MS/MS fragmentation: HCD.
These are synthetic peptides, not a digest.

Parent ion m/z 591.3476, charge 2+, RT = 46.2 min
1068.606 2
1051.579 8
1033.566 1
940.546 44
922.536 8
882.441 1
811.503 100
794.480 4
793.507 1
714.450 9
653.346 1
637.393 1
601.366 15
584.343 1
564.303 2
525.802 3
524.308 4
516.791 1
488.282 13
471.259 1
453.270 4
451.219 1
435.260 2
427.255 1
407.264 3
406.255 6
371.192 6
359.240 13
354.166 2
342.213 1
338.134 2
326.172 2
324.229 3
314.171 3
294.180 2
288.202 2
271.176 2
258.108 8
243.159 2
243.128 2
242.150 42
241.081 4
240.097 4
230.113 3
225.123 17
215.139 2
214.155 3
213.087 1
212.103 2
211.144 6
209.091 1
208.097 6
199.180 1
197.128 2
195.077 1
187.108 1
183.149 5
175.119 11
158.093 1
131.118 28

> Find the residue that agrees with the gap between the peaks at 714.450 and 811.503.
Gap 97.053: proline (P), residue mass 97.053.

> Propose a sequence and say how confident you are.
LQEPLLEALR
Confidence: secure

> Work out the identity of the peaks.
ion	m/z
y7+	811.503
y8+	940.546
b2+	242.150
b2-NH3+	225.123
y5+	601.366
y3+	359.240
y4+	488.282
y1+	175.119
y6+	714.450
internal QE	258.108
y9-NH3+	1051.579
y8-H2O+	922.536
b3+	371.192
internal PL	211.144
y7++	406.255
internal PL-CO	183.149
internal EPLL	453.270
y7-NH3+	794.480
internal QE-H2O	240.097
internal PLLEA	524.308
internal QE-CO	230.113
internal PLL	324.229
a2+	214.155
y9-H2O++	525.802
internal LEA	314.171
y2+	288.202
b3-NH3+	354.166
y9+	1068.606
b5-NH3+	564.303
y2-NH3+	271.176
internal PLLEAL	637.393
y3-NH3+	342.213
internal LLEA	427.255
y1-NH3+	158.093
b4-NH3+	451.219
y5-NH3+	584.343
y4-NH3+	471.259

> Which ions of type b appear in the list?
b2 and b3.

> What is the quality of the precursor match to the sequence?
Against the calculated m/z of 591.3481, the error is -0.8 ppm.

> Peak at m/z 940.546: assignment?
You are looking at y8+ at m/z 940.546, which corresponds to the last 8 residues (EPLLEALR), charge 1+.